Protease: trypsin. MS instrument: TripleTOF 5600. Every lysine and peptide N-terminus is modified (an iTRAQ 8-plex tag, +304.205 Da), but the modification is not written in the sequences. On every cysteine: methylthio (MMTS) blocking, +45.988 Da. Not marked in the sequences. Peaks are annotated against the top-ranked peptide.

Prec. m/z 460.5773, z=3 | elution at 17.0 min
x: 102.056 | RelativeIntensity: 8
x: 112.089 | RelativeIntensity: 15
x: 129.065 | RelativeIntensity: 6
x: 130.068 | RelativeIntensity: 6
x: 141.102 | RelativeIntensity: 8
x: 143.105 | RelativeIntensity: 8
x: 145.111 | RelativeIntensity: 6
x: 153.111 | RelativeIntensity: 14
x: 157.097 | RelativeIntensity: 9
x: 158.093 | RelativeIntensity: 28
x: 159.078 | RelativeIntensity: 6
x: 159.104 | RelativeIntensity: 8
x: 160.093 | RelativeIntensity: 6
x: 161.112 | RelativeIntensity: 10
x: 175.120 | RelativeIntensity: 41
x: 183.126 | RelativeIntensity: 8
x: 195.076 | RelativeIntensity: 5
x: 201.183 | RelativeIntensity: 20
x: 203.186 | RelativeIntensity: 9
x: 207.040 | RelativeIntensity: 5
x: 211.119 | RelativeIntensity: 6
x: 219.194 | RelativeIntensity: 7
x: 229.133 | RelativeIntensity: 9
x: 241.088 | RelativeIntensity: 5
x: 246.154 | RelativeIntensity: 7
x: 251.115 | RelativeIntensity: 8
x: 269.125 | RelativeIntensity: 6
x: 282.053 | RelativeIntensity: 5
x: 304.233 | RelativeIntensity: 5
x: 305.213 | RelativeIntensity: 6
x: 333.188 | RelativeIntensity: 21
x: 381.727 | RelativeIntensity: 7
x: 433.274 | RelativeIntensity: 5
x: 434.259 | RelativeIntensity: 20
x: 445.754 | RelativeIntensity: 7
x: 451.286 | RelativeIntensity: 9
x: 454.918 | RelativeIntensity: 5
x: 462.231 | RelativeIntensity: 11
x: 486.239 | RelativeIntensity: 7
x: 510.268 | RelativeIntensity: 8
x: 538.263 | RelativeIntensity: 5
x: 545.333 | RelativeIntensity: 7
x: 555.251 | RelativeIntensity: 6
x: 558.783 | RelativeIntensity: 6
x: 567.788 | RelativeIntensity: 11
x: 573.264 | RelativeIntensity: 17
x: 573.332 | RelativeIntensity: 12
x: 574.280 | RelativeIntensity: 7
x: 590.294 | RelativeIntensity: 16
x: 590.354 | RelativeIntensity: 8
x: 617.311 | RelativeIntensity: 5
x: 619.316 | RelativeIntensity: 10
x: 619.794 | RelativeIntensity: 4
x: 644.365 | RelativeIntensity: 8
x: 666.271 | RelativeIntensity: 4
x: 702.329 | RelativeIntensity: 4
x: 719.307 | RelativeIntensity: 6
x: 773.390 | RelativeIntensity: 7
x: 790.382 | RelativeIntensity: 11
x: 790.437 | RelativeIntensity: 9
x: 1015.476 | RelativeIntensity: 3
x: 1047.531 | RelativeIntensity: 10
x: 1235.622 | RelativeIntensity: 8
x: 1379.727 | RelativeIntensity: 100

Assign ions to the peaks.
175.120 = y1 +R; 246.154 = y2 +A; 333.188 = y3 +S; 462.231 = y4 +E; 590.294 = y5 +Q; 790.382 = y7 +AE; 434.259 = b1 +E; 590.354 = b2 +R; 790.437 = b4 +AE; 1047.531 = b6 +QE; 567.788 = b7(2+) +S; 158.093 = y1-17; 229.133 = y2-17; 573.264 = y5-17; 573.332 = b2-17; 644.365 = b3-17; 558.783 = b7-18(2+); 1379.727 = precursor; 102.056 = immonium E; 112.089 = immonium R-17; 305.213 = tag ion

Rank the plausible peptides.
ERAEQESAR
Confidence in the match: 99%

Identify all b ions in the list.
b1, b2, b4, b6 and b7.

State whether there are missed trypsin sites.
Uncut after R2; total 1.